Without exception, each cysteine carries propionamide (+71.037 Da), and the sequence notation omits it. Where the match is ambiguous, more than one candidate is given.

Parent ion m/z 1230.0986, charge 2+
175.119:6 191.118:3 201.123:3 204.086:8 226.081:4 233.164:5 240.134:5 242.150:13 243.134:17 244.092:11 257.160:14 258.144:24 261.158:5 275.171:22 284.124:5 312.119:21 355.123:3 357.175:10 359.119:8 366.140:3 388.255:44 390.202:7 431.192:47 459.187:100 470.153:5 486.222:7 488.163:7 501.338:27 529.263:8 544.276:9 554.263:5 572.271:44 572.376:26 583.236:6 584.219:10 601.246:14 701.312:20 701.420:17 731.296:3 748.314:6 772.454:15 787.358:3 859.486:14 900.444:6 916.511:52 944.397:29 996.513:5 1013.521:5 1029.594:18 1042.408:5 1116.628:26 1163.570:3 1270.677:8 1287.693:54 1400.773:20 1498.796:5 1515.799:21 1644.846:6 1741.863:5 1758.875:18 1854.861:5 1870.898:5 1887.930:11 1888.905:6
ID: [-17.0265]-QEAFLENEDLGNSLGSAEALLQK 99%
Molecular formula: C106H167N27O40
Calculated mass: 2458.1864 Da
Matched intensity: 87%
Bond coverage: 18 of 22
Protein's organism: Homo sapiens
Measured neutral mass: 2458.183 Da
Annotated peaks:
  275.171 y2
  388.255 y3
  501.338 y4
  572.376 y5
  701.420 y6
  772.454 y7
  859.486 y8
  916.511 y9
  1029.594 y10
  1116.628 y11
  1287.693 y13
  1400.773 y14
  1515.799 y15
  1644.846 y16
  1758.875 y17
  1887.930 y18
  312.119 b3
  459.187 b4
  572.271 b5
  701.312 b6
  944.397 b8
  257.160 y2-H2O
  258.144 y2-NH3
  1741.863 y17-NH3
  1870.898 y18-NH3
  554.263 b5-H2O
  1042.408 b9-NH3
  284.124 a3
  431.192 a4
  544.276 a5
  201.123 internal SL
  226.081 internal EN-H2O
  233.164 internal FL-CO
  242.150 internal LQ
  243.134 internal LE
  244.092 internal EN
  261.158 internal FL
  357.175 internal LEN
  359.119 internal NED
  390.202 internal FLE
  486.222 internal LENE
  488.163 internal ENED

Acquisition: The sample was prepared from Homo sapiens. Experimental condition: material: cerebral thrombus; clinical group: acute ischemic stroke with large vessel occlusion; treatment: mechanical thrombectomy; extract: gel portion 130-40 kDa, in-gel tryptic digest. Digest: trypsin. Fragmentation by HCD; spectra measured on Q Exactive.